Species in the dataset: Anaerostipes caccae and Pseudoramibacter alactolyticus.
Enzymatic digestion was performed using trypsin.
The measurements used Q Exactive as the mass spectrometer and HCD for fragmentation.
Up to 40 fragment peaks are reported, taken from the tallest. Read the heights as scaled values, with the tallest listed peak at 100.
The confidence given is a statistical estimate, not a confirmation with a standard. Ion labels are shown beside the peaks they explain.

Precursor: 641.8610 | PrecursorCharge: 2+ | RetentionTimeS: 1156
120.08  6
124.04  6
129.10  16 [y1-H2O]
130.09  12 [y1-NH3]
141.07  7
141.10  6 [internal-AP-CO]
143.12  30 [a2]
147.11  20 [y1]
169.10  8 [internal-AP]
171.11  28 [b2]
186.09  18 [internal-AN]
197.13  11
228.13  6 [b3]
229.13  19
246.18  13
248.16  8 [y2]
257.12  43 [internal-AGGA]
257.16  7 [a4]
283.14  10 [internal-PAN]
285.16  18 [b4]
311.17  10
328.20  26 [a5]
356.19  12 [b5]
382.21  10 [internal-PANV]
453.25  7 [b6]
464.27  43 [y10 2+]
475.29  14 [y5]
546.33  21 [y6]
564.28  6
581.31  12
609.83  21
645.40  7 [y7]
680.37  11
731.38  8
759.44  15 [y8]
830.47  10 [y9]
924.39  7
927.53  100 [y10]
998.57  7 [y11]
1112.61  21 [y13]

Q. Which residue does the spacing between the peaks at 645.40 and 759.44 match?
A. Subtraction gives 114.04, which matches the residue mass of asparagine (N) (114.04).

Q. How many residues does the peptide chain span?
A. The peptide is 15 residues long.

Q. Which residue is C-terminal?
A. K, lysine.

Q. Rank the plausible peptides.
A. VAGGAPANVAGAVTK
Match confidence: 99%

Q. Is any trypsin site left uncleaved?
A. Zero.

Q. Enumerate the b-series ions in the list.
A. b2, b3, b4, b5 and b6.